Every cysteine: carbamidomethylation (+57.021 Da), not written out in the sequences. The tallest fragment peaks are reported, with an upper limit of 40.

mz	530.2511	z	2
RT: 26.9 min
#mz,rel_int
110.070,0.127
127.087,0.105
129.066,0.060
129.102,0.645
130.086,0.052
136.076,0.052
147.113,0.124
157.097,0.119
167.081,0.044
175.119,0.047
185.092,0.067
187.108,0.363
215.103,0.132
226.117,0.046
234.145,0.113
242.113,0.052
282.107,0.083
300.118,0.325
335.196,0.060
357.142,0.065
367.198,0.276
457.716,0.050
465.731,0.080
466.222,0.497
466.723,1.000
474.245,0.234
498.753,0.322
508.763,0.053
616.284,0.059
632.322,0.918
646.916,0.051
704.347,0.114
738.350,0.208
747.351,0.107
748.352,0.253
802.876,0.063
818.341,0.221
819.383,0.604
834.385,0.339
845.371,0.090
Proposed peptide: AGPSDPSDVSK
Confidence: 0.99
Mods: none | Molecular formula: C43H70N12O19 | Precursor mass error: -0.3 ppm | Bonds covered: 6 of 10 | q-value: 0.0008 | Protein: Bent, isoform F (bt, D1YSG0) | Position in protein: 3774-3784
Fragment assignments: 147.113 (y1); 234.145 (y2); 632.322 (y6); 747.351 (y7); 834.385 (y8); 466.222 (y9^2+); 129.066 (b2); 226.117 (b3); 129.102 (y1-H2O); 130.086 (y1-NH3); 457.716 (y9-NH3^2+); 242.113 (int GPS); 282.107 (int PSD-H2O); 300.118 (int PSD); 357.142 (int GPSD)

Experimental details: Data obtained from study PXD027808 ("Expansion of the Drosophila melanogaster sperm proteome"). The sample material stems from Drosophila melanogaster. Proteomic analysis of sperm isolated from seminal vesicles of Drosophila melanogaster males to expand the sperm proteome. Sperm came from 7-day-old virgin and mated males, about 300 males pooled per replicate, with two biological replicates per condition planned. Sample conditions: strain: w1118; material: sperm from seminal vesicles; time: 7 days old; medium: cornmeal medium. The digesting enzyme was trypsin. The mass spectrometer used for acquisition was Q Exactive.